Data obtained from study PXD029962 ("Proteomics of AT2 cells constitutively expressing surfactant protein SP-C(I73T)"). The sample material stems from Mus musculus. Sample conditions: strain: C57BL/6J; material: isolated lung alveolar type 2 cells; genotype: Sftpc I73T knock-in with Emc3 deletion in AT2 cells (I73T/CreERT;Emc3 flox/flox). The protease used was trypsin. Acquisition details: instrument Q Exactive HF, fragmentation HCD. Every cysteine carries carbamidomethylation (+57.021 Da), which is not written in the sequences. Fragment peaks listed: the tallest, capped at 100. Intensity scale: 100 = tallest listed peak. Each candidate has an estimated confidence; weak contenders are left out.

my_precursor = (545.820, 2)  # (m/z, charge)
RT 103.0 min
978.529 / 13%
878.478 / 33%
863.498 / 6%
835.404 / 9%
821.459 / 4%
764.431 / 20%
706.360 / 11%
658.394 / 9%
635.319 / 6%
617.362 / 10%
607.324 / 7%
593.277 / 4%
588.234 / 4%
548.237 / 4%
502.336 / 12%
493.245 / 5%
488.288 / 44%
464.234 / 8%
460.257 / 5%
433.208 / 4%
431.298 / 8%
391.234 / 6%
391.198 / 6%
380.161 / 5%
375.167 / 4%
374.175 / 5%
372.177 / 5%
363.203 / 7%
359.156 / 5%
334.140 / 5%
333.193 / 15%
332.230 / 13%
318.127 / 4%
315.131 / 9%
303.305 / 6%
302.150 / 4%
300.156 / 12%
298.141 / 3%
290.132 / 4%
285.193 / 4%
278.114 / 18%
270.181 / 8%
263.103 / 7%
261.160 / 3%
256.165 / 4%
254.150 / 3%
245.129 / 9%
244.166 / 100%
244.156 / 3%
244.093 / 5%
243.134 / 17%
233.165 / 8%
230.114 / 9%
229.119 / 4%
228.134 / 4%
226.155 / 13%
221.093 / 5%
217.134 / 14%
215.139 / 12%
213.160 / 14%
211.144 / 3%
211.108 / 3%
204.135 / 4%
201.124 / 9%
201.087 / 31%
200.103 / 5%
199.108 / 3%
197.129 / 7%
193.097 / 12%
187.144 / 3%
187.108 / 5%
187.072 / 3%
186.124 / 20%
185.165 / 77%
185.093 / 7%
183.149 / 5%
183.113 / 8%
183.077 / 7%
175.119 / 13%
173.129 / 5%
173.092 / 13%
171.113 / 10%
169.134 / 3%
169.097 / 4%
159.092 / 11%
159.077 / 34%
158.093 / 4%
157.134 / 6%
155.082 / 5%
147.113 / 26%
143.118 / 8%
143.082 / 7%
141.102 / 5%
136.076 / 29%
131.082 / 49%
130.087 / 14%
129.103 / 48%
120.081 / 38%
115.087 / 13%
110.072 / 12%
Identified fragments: 147.11 is y1 +K; 244.17 is y2 +P; 391.23 is y3 +F; 488.29 is y4 +P; 658.39 is y6 +GL; 821.46 is y7 +Y; 878.48 is y8 +G; 213.16 is b2 +VI; 270.18 is b3 +G; 129.10 is y1-H2O; 130.09 is y1-NH3; 226.16 is y2-H2O; 185.17 is a2; 278.11 is internal-GYG; 391.20 is internal-IGYG; 120.08 is imm. F; 136.08 is imm. Y
Possible sequences: {"VIGYGLPFPK": "99%"}
Molecular formula: C55H83N11O12
Calculated monoisotopic mass: 1089.6223 Da
Explained intensity: 41%
Bond coverage: 7 of 9
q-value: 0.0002
Protein: DnaJ homolog subfamily B member 4 (Dnajb4, Q9D832)
Taxon: Mus musculus
Measured neutral mass: 1089.625 Da
Residues whose order the peaks leave open: V1-I2, G5-L6